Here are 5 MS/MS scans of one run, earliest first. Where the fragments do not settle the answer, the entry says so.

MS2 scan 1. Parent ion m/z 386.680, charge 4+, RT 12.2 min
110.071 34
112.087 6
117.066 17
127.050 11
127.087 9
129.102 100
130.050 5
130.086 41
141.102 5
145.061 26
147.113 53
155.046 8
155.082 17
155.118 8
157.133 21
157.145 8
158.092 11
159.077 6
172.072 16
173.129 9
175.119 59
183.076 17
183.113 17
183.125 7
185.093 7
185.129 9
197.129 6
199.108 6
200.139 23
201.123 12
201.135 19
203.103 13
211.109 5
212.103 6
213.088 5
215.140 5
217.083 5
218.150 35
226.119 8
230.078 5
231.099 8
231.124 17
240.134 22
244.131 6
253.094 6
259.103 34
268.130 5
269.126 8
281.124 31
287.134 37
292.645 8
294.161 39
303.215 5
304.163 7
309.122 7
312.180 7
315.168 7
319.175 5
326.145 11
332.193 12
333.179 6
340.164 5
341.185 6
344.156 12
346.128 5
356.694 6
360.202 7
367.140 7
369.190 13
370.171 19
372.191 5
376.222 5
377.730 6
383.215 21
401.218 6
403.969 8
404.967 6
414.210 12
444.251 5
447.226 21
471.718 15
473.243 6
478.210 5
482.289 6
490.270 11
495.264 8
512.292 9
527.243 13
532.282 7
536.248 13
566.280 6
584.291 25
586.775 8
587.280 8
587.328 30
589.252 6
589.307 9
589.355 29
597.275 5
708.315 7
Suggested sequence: SGNLTEDDKHNN(+0.98)AK [toss-up, 50%]; SGNLTEDDKHN(+0.98)NAK [toss-up, 50%]
Protein: Plastin-3 (PLS3, P13797)
Location: 574-587
Observed mass: 1542.691 Da
Ions assigned, taking the likeliest candidate:
110.071 Imm-H
117.066 a2
127.050 b2-H2O
129.102 y1-H2O
130.086 y1-NH3
145.061 b2
147.113 y1
200.139 y2-H2O
201.123 y2-NH3
218.150 y2
259.103 b3
292.645 y5++
315.168 y3-H2O
333.179 y3
346.128 internal TED
356.694 y6++
367.140 internal HNN(+0.98)
372.191 b4
414.210 y7++
447.226 y4
471.718 y8++
473.243 b5
527.243 y9-H2O++
536.248 y9++
584.291 y5
586.775 y10++
587.280 y10++ M+1
597.275 b11-H2O++

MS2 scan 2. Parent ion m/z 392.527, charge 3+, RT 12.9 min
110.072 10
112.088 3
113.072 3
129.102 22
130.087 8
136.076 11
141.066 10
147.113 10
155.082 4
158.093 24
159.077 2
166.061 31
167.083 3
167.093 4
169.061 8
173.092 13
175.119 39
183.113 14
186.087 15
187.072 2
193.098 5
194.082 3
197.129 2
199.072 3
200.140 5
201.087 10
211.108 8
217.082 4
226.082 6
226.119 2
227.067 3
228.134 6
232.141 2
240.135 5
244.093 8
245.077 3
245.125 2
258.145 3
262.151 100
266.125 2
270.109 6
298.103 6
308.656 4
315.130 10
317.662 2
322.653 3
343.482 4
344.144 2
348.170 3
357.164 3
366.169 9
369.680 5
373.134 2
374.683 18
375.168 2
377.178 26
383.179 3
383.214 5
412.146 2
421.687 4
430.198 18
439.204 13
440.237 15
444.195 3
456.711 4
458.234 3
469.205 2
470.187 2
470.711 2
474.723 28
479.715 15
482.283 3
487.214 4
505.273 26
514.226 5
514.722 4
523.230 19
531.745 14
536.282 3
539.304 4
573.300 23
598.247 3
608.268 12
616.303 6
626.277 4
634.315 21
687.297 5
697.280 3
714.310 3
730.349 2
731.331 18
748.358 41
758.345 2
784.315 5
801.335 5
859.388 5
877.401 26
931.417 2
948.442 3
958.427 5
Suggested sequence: LNAENEKDSR [near certain, 99%]
Modified residues: none
Explained intensity: 61%
Protein: Autophagy-related protein 16-1 (ATG16L1, Q676U5)
Location: 205-214
Observed mass: 1174.559 Da
Ions assigned:
112.088 Imm-R-NH3
158.093 y1-NH3
173.092 internal AE-CO
175.119 y1
186.087 internal NA
200.140 a2
201.087 internal AE
211.108 b2-NH3
226.082 internal EN-H2O
228.134 b2
240.135 internal EK-H2O
244.093 internal EN
245.125 y2-NH3
258.145 internal EK
262.151 y2
308.656 y5-H2O++
315.130 internal NAE
317.662 y5++
366.169 y6-NH3++
373.134 internal ENE
374.683 y6++
377.178 y3
430.198 y7-H2O++
439.204 y7++
474.723 y8++
487.214 internal NEKD
505.273 y4
523.230 y9-NH3++
531.745 y9++
616.303 y5-H2O
634.315 y5
730.349 y6-H2O
731.331 y6-NH3
748.358 y6
859.388 y7-H2O
877.401 y7
931.417 y8-NH3
948.442 y8

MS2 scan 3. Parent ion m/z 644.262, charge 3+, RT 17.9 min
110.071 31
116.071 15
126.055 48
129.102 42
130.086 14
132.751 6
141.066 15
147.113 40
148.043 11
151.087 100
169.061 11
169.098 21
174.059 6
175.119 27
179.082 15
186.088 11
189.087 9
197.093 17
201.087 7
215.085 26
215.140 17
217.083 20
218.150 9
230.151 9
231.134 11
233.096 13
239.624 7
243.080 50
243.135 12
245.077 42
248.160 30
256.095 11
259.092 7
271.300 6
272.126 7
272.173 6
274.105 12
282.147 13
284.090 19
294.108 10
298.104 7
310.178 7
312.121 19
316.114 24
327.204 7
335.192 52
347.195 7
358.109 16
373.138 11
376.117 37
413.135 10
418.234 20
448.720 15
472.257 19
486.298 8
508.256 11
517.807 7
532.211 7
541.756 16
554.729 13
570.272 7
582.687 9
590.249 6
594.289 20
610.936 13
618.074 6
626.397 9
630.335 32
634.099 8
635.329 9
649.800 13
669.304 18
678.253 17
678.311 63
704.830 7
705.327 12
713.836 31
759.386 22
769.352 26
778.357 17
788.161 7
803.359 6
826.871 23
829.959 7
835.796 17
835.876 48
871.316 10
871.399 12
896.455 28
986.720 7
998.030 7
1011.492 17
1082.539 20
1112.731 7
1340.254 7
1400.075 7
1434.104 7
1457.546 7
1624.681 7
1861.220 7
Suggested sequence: (+42.01)-M(+15.99)ADEAGSEADHEGTHSTK [very likely, 90%]
Modified residues: acetylation on the N-terminus and oxidation on M1
Explained intensity: 30%
Protein: Fibrinogen alpha chain (FGA, P02671)
Location: 603-620
Observed mass: 1929.764 Da
Ions assigned:
110.071 Imm-H
116.071 y2-NH3++
129.102 y1-H2O
130.086 y1-NH3
147.113 y1
197.093 b2-CH4SO
230.151 y2-H2O
231.134 y2-NH3
233.096 a2
243.080 b2-H2O
248.160 y2
256.095 internal GSE-H2O
274.105 internal GSE
298.104 internal ADE-H2O
312.121 b3-CH4SO
316.114 internal ADE
335.192 y3
358.109 b3-H2O
373.138 internal DEAG
376.117 b3
448.720 y8++
472.257 y4
541.756 y10++

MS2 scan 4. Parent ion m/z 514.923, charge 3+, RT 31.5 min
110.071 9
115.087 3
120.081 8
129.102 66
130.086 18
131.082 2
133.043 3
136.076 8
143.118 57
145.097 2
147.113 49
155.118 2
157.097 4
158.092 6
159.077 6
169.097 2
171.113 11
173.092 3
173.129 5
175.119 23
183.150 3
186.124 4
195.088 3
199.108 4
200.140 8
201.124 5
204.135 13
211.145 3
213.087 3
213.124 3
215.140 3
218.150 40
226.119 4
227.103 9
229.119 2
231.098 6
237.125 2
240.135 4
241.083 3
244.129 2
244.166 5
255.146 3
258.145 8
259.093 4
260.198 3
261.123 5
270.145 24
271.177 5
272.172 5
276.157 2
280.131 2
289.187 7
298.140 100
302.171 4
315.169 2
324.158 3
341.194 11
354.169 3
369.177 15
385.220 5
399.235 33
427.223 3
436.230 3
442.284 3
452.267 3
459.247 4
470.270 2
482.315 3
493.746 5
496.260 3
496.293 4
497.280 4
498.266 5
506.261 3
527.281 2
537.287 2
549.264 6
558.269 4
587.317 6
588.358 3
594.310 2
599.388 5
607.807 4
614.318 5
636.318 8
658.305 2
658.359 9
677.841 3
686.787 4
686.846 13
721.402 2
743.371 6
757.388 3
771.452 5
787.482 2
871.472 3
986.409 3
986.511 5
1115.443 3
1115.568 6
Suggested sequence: GITGVEDKESWHGK [near certain, 99%]
Modified residues: none
Explained intensity: 34%
Protein: Transketolase (TKT, P29401)
Location: 247-260
Observed mass: 1541.747 Da
Ions assigned:
110.071 Imm-H
129.102 y1-H2O
130.086 y1-NH3
143.118 a2
147.113 y1
171.113 b2
186.124 y2-H2O
204.135 y2
240.135 internal TGV-H2O
244.166 a3
258.145 internal TGV
341.194 y3
427.223 y7-H2O++
436.230 y7++
493.746 y8++
527.281 y4
558.269 y9++
743.371 y13++

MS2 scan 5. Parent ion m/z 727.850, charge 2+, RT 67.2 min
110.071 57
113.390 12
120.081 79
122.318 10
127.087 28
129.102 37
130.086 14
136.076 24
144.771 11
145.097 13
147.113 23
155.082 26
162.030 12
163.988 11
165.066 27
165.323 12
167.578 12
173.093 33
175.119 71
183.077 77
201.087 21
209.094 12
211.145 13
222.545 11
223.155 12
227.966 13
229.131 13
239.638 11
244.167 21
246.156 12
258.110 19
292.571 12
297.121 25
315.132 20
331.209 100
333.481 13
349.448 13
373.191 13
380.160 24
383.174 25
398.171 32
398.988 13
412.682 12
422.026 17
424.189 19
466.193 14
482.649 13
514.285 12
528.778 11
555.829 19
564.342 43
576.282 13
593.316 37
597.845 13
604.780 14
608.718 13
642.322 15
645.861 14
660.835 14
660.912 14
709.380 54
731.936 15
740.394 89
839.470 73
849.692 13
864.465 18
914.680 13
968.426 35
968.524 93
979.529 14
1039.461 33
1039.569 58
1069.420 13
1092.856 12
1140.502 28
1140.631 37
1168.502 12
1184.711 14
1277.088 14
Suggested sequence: (+42.01)-ASNTAEVFFDGVR [very likely, 90%]
Modified residues: acetylation on the N-terminus
Explained intensity: 24%
Protein: Very long-chain specific acyl-CoA dehydrogenase, mitochondrial (ACADVL, P49748)
Location: 304-316
Observed mass: 1453.685 Da
Ions assigned:
120.081 Imm-F
173.093 a2
175.119 y1
183.077 b2-H2O
201.087 b2
297.121 b3-H2O
315.132 b3
331.209 y3
398.171 b4-H2O
576.282 y5-NH3

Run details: Taxonomy: Homo sapiens. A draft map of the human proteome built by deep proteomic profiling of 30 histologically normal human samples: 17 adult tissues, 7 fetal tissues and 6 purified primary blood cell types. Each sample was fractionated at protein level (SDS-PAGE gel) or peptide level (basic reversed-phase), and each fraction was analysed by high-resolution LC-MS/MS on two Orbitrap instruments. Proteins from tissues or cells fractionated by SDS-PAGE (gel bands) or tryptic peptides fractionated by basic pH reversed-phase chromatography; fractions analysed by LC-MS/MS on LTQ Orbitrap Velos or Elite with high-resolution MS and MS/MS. Recorded for this sample: clinical group: histologically normal; time: adult; material: adrenal gland; extract: SDS-PAGE gel protein fractionation; method: gel fractionation, LTQ Orbitrap Elite; fraction: 12. The peptides come from proteins digested with trypsin. Acquired with HCD fragmentation.